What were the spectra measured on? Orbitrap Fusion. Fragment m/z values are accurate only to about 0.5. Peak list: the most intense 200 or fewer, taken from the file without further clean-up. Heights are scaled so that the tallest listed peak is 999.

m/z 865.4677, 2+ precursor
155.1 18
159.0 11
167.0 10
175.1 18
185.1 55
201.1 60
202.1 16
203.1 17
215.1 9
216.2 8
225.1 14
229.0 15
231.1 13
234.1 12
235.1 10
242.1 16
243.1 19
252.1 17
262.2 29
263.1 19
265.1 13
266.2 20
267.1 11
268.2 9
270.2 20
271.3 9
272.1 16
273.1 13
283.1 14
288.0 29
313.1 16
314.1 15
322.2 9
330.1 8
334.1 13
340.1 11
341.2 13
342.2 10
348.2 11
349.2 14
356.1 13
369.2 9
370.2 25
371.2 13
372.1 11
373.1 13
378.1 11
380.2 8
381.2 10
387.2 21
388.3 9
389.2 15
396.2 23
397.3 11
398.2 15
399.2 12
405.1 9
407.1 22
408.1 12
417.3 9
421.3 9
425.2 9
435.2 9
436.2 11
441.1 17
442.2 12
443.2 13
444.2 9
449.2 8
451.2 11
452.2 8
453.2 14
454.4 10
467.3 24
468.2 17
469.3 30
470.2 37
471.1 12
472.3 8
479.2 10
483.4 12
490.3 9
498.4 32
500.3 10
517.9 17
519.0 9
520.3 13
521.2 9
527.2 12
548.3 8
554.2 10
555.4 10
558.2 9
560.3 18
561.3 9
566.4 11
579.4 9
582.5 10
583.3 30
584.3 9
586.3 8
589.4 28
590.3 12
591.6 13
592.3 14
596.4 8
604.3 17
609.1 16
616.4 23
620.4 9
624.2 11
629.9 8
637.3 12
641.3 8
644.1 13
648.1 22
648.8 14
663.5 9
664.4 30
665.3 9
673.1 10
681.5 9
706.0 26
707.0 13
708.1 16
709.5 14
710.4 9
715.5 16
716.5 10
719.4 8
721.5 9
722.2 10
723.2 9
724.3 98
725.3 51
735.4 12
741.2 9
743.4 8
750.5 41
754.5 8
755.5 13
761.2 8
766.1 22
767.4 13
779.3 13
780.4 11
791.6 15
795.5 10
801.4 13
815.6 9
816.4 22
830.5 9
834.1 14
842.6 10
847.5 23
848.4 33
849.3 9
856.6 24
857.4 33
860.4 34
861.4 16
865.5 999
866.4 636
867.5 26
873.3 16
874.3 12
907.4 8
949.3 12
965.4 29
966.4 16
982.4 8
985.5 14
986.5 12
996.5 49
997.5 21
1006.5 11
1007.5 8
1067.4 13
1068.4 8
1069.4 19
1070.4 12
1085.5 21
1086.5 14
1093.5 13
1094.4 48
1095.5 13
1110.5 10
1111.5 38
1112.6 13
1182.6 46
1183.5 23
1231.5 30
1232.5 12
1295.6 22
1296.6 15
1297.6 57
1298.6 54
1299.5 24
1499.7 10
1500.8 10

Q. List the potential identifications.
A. VMGFLADK(+8.01)K(+8.01)PEQGQR(+10.01) - very strong, 99%

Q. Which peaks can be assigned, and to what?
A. y1-H2O (167.0); y1 (185.1); a2 (203.1); b2 (231.1); b3 (288.0); y2 (313.1); y3 (370.2); a4 (407.1); b4 (435.2); a5 (520.3); b5 (548.3); y6 (724.3); y6 13C (725.3); y13^2 (750.5); parent-H2O^2 (856.6); parent-NH3^2 (857.4); y7 (860.4); y7 13C (861.4); y8 (996.5); y8 13C (997.5); b9 (1006.5); b9 13C (1007.5); y9 (1111.5); y9 13C (1112.6); y10 (1182.6); y10 13C (1183.5); y11 (1295.6); y11 13C (1296.6); y13 (1499.7); y13 13C (1500.8)